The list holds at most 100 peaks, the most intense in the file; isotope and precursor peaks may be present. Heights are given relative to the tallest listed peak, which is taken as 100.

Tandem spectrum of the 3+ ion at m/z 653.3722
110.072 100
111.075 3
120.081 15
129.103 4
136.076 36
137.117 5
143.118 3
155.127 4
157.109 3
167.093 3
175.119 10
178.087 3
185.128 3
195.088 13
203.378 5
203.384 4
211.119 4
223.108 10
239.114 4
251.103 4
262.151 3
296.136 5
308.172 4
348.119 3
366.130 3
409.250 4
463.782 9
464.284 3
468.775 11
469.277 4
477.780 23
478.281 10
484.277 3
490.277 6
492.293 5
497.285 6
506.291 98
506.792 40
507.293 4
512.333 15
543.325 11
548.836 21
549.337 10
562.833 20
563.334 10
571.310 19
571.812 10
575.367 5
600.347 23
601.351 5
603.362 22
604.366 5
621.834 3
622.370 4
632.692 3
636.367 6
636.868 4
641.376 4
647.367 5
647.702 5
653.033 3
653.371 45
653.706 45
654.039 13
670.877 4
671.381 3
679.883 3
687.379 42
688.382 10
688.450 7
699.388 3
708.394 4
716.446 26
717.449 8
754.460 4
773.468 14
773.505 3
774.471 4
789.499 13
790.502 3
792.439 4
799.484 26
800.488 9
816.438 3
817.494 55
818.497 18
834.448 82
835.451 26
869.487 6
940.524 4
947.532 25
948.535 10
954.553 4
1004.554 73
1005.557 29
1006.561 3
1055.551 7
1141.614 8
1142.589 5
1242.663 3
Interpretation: RVYAILTHGIFSGPAISR
Estimated confidence: firm
Modifications: none; Monoisotopic mass: 1957.0898 Da; Share of listed intensity explained: 87%; Backbone bonds with an ion: 13 of 17; Neutral mass: 1957.095 Da
Annotation: y1 +R at 175.12, y2 +S at 262.15, y5 +PAI at 543.33, y6 +G at 600.35, y7 +S at 687.38, y8 +F at 834.45, y9 +I at 947.53, y10 +G at 1004.55, y11 +H at 1141.61, y11(2+) at 571.31, y12 +T at 1242.66, y12(2+) at 621.83, b4 at 490.28, b5 +I at 603.36, b6 +L at 716.45, b7 +T at 817.49, b7(2+) at 409.25, b8 +H at 954.55, b8(2+) at 477.78, b9(2+) +G at 506.29, b10(2+) +I at 562.83, b11(2+) +F at 636.37, b12(2+) +S at 679.88, b13(2+) +G at 708.39, b15(2+) +PA at 792.44, y1-18 at 157.11, y8-18 at 816.44, b7-18 at 799.48, b8-18(2+) at 468.78, b9-18(2+) at 497.29, b12-18(2+) at 670.88, b13-18(2+) at 699.39, a5 at 575.37, a6 at 688.45, a7 at 789.50, p-18(3+) at 647.37, p(3+) at 653.37, internal HG-28 at 167.09, internal AI at 185.13, internal HG at 195.09, internal TH-28 at 211.12, internal TH at 239.11, internal THG at 296.14, internal HGI at 308.17, immonium H at 110.07, immonium F at 120.08, immonium Y at 136.08, immonium H iso1 at 111.08, b8-18(2+) iso1 at 469.28, b8(2+) iso1 at 478.28, b9(2+) iso1 at 506.79, b9(2+) iso2 at 507.29, b10(2+) iso1 at 563.33, y11(2+) iso1 at 571.81, y6 iso1 at 601.35, b5 iso1 at 604.37, b11(2+) iso1 at 636.87, p-18(3+) iso1 at 647.70, p(3+) iso1 at 653.71, p(3+) iso2 at 654.04, b12-18(2+) iso1 at 671.38, y7 iso1 at 688.38, b6 iso1 at 717.45, a7 iso1 at 790.50, b7-18 iso1 at 800.49, b7 iso1 at 818.50, y8 iso1 at 835.45, y9 iso1 at 948.54, y10 iso1 at 1005.56, y10 iso2 at 1006.56

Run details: Source organism: Homo sapiens. The study maps arginine methylation sites across the human proteome in HEK293 cells. Methyl-arginine peptides were enriched from lysates prepared with guanidine hydrochloride or RIPA buffer in two experiments, each fractionated into 14 fractions. SILAC experiments compared knockdown of PRMT1, PRMT4 or PRMT5, or treatment with an EPZ PRMT inhibitor, against control cells at proteome and methyl-peptide level. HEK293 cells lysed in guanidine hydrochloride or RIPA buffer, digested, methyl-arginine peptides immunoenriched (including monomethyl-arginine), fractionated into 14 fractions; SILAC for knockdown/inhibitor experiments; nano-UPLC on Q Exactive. Sample details: strain: HEK293; material: cells; method: SILAC labelling; fraction: 14. The experiment used HCD for fragmentation.